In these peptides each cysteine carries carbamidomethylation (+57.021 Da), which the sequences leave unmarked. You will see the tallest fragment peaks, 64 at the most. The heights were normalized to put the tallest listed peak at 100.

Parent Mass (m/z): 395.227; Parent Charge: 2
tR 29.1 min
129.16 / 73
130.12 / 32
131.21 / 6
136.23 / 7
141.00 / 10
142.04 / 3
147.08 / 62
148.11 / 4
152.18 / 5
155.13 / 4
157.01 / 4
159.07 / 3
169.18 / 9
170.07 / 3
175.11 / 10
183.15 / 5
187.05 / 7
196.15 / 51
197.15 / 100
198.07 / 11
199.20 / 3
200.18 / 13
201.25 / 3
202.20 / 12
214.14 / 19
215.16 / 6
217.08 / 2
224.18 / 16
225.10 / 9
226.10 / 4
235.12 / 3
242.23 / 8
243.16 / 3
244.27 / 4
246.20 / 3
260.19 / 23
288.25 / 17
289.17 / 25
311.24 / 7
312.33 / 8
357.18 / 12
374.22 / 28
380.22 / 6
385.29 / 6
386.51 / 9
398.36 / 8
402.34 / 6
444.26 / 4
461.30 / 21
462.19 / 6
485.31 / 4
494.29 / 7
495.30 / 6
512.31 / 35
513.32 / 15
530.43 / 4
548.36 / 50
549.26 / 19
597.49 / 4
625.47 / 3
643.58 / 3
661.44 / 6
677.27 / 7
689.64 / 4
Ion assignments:
| m/z | ion |
|---|---|
| 147.08 | y1 +K |
| 260.19 | y2 +I |
| 374.22 | y3 +N |
| 461.30 | y4 +S |
| 548.36 | y5 +S |
| 661.44 | y6 +I |
| 242.23 | b2 +QI |
| 129.16 | y1-18 |
| 357.18 | y3-17 |
| 444.26 | y4-17 |
| 224.18 | b2-18 |
| 311.24 | b3-18 |
| 512.31 | b5-18 |
| 214.14 | a2 |
| 386.51 | parent-18^2+ |
| 462.19 | y4 iso1 |
| 513.32 | b5-18 iso1 |
| 549.26 | y5 iso1 |
Proposed sequence: QISSNIK, 99%
Molecular formula: C33H60N10O12
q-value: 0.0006
Residues the ladder does not order: none

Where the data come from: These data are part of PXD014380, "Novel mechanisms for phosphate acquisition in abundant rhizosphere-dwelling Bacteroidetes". Sample source (organism): Flavobacterium sp. 316. Digestion enzyme: trypsin. Which instrument? Orbitrap Fusion ETD. MS2 resolution: low (0.5 m/z tolerance).